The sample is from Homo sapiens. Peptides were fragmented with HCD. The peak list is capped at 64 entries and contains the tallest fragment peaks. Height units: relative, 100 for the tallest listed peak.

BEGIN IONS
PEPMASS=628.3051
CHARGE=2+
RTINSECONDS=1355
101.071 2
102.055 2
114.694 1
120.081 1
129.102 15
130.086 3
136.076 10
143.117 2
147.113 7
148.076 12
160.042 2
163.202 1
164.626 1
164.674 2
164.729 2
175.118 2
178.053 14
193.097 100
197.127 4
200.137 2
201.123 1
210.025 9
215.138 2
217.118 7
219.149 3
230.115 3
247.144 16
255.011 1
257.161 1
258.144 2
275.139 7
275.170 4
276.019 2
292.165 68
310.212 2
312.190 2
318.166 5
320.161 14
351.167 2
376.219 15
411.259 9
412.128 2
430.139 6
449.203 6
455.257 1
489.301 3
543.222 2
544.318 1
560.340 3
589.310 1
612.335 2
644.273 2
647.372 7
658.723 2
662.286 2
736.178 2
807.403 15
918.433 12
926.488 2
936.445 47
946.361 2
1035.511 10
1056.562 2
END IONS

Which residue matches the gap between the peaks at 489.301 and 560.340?
It works out to 71.039, which fits alanine (A) (residue mass 71.037).

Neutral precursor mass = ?
With 1.00728 as the proton mass, (m/z − 1.00728) × 2 = 1254.596 Da.

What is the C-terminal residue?
Lysine [K].

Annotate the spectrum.
y1 (147.113); y2 (275.170); y3 (376.219); y4 (489.301); y5 (560.340); y6 (647.372); y7 (807.403); y8 (936.445); b2 (320.161); b3 (449.203); y1-H2O (129.102); y1-NH3 (130.086); y2-H2O (257.161); y2-NH3 (258.144); y8-H2O (918.433); a2 (292.165); int. LT-H2O (197.127); int. LT (215.138); int. TQ (230.115); Imm-Q (101.071); Imm-E (102.055); Imm-Y (136.076)

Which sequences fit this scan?
1. (carb)-YLEC(cam)SALTQK | probable
2. (carb)-YIEC(cam)SALTQK | outside chance
These differ only by I and L, which have the same mass.

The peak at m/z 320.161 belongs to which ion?
m/z 320.161 is due to b2, that is, the first 2 residues (YL), charge 1+.

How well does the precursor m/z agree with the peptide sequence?
Calculated m/z: 628.3030; error: +3.3 ppm.